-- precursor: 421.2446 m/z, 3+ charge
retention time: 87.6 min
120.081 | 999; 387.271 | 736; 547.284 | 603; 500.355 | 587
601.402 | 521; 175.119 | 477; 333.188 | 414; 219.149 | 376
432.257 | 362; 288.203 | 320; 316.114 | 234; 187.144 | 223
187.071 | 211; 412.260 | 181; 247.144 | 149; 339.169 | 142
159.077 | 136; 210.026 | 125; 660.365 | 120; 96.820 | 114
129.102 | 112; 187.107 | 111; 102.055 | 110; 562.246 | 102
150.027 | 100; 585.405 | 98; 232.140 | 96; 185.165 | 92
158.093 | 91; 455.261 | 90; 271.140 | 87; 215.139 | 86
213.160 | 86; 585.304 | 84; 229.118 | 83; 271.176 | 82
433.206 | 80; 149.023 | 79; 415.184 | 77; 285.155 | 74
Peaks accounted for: 175.119 (y1); 288.203 (y2); 387.271 (y3); 500.355 (y4); 601.402 (y5); 247.144 (b2); 433.206 (b4); 562.246 (b5); 158.093 (y1-NH3); 271.176 (y2-NH3); 219.149 (a2); 159.077 (int. GE-CO); 185.165 (int. LV-CO); 187.071 (int. GE); 187.144 (int. TL-CO); 213.160 (int. LV); 215.139 (int. TL); 229.118 (int. EV); 316.114 (int. GEE); 415.184 (int. VGEE); 102.055 (Imm-E); 120.081 (Imm-F)
Peptide: FVGEEVTLVLR
Certainty: 0.99
Monoisotopic mass: 1260.7078 Da; Precursor mass error: +3.3 ppm; Explained intensity: 66%; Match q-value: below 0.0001; Protein match: Ribosome maturation factor RimP (rimP, P0A8B0); Organism: Escherichia coli; Neutral mass: 1260.712 Da; Order taken from the database: F1-V2, G3-E4

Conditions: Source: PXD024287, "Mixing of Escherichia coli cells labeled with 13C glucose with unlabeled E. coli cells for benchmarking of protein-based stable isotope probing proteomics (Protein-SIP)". Source organism: Escherichia coli. Sample conditions: strain: K-12; material: cell pellet; medium: M9 minimal medium with glucose. The proteins had been digested by trypsin. Spectra from Q Exactive Plus, fragmentation method HCD.